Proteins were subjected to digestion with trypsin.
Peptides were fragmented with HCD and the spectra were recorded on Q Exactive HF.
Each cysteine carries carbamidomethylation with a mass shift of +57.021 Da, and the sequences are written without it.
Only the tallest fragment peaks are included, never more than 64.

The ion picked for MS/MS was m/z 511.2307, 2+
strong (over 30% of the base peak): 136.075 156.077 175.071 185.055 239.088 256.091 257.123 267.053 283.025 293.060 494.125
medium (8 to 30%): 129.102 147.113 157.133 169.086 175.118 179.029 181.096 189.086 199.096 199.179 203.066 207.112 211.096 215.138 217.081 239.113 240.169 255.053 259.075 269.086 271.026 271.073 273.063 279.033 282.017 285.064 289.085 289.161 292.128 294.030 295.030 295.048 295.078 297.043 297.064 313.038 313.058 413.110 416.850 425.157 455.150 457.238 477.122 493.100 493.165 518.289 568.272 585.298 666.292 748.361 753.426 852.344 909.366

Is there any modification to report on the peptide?
Nope.

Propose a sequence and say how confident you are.
DSAYQSITH, high, 99%

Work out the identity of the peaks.
136.075 imm(Y)
156.077 y1
175.071 a2
256.091 b3-H2O
257.123 y2
185.055 b2-H2O
457.238 y4
568.272 y5-NH3
203.066 b2
585.298 y5
748.361 y6
239.113 y2-H2O